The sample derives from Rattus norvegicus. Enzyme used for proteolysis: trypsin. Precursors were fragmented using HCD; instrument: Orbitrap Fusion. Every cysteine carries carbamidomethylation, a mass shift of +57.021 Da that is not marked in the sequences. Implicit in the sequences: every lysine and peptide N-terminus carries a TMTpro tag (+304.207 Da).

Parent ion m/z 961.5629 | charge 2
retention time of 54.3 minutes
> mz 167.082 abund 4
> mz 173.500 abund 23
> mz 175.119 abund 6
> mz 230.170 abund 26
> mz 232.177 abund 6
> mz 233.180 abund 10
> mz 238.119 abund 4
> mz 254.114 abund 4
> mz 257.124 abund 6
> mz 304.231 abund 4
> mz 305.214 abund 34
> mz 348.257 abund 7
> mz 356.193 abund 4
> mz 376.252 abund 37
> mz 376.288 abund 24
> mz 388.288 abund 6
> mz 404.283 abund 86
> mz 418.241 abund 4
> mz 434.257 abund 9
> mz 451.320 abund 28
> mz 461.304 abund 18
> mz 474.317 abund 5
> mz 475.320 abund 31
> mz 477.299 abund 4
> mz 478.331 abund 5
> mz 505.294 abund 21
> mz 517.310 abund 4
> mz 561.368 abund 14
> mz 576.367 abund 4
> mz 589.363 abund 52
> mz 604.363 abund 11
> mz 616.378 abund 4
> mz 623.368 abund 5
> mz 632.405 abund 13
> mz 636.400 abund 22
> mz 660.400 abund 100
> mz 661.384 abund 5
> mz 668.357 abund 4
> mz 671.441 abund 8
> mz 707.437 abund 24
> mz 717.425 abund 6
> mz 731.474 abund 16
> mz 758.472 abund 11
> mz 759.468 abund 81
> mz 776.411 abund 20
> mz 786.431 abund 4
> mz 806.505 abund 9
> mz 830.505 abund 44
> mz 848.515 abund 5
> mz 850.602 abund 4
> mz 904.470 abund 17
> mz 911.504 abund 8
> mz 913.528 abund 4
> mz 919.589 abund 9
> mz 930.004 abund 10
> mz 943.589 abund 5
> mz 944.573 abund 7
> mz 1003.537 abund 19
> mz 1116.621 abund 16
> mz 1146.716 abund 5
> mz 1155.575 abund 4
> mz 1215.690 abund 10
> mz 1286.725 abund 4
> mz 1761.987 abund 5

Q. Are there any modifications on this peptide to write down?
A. Modifications to report: none.

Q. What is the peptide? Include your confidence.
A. {"AEVGDQVLVAGQK": "99%"}

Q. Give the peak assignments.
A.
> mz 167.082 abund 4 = unassigned
> mz 173.500 abund 23 = unassigned
> mz 175.119 abund 6 = unassigned
> mz 230.170 abund 26 = unassigned
> mz 232.177 abund 6 = unassigned
> mz 233.180 abund 10 = unassigned
> mz 238.119 abund 4 = unassigned
> mz 254.114 abund 4 = unassigned
> mz 257.124 abund 6 = int AGQ
> mz 304.231 abund 4 = unassigned
> mz 305.214 abund 34 = whole tag
> mz 348.257 abund 7 = a1+
> mz 356.193 abund 4 = int VAGQ
> mz 376.252 abund 37 = b1+
> mz 376.288 abund 24 = unassigned
> mz 388.288 abund 6 = unassigned
> mz 404.283 abund 86 = unassigned
> mz 418.241 abund 4 = unassigned
> mz 434.257 abund 9 = unassigned
> mz 451.320 abund 28 = y1+
> mz 461.304 abund 18 = unassigned
> mz 474.317 abund 5 = unassigned
> mz 475.320 abund 31 = unassigned
> mz 477.299 abund 4 = a2+
> mz 478.331 abund 5 = unassigned
> mz 505.294 abund 21 = b2+
> mz 517.310 abund 4 = unassigned
> mz 561.368 abund 14 = y2-H2O+
> mz 576.367 abund 4 = a3+
> mz 589.363 abund 52 = unassigned
> mz 604.363 abund 11 = b3+
> mz 616.378 abund 4 = unassigned
> mz 623.368 abund 5 = unassigned
> mz 632.405 abund 13 = unassigned
> mz 636.400 abund 22 = y3+
> mz 660.400 abund 100 = unassigned
> mz 661.384 abund 5 = b4+
> mz 668.357 abund 4 = unassigned
> mz 671.441 abund 8 = unassigned
> mz 707.437 abund 24 = y4+
> mz 717.425 abund 6 = unassigned
> mz 731.474 abund 16 = unassigned
> mz 758.472 abund 11 = unassigned
> mz 759.468 abund 81 = unassigned
> mz 776.411 abund 20 = b5+
> mz 786.431 abund 4 = unassigned
> mz 806.505 abund 9 = y5+
> mz 830.505 abund 44 = unassigned
> mz 848.515 abund 5 = unassigned
> mz 850.602 abund 4 = unassigned
> mz 904.470 abund 17 = b6+
> mz 911.504 abund 8 = unassigned
> mz 913.528 abund 4 = unassigned
> mz 919.589 abund 9 = y6+
> mz 930.004 abund 10 = unassigned
> mz 943.589 abund 5 = unassigned
> mz 944.573 abund 7 = unassigned
> mz 1003.537 abund 19 = b7+
> mz 1116.621 abund 16 = b8+
> mz 1146.716 abund 5 = y8+
> mz 1155.575 abund 4 = unassigned
> mz 1215.690 abund 10 = b9+
> mz 1286.725 abund 4 = b10+
> mz 1761.987 abund 5 = unassigned

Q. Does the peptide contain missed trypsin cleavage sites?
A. There are none.

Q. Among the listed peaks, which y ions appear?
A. y1, y3, y4, y5, y6 and y8.

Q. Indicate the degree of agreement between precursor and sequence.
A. The theoretical m/z is 961.5638, which gives an error of -0.9 ppm.

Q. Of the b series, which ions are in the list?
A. b1, b2, b3, b4, b5, b6, b7, b8, b9 and b10.